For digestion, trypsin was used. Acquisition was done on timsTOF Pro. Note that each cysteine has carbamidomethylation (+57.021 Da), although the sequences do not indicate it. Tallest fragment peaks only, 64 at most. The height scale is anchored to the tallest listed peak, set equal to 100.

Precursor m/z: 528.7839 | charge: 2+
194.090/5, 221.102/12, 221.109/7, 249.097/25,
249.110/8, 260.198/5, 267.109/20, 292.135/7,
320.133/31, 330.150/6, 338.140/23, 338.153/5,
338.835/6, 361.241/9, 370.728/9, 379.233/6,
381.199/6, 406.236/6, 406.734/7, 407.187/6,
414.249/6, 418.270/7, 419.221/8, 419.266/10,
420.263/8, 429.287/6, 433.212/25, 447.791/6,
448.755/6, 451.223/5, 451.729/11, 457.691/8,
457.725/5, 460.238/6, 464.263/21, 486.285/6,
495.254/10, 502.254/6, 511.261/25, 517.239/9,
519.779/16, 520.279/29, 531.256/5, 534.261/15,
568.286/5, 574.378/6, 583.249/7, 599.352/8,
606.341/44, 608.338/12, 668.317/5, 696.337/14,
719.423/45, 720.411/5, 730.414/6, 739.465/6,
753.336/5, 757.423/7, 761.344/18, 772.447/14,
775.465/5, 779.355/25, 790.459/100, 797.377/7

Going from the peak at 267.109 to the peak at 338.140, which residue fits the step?
Gap: 71.031 | Match: alanine (A) | Residue mass: 71.037

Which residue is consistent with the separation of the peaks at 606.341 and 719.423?
The spacing comes out at 113.082. That corresponds to leucine or isoleucine (L/I), residue mass 113.084.

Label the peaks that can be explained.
{"260.20": "y2 +IK", "361.24": "y3 +T", "418.27": "y4 +G", "606.34": "y6 +TS", "719.42": "y7 +L", "790.46": "y8 +A", "464.26": "y9²⁺ +H", "267.11": "b2 +EH", "338.14": "b3 +A", "451.22": "b4 +L", "696.34": "b7 +TSG", "797.38": "b8 +T", "772.45": "y8-H2O", "249.10": "b2-H2O", "320.13": "b3-H2O", "433.21": "b4-H2O", "534.26": "b5-H2O", "779.36": "b8-H2O", "519.78": "p-H2O²⁺", "520.28": "p-NH3²⁺"}

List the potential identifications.
* EHALTSGTIK, probability 0.99

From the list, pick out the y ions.
y2, y3, y4, y6, y7, y8 and y9.

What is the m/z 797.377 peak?
You are looking at b8 at m/z 797.377, which corresponds to the first 8 residues (EHALTSGT), charge 1+.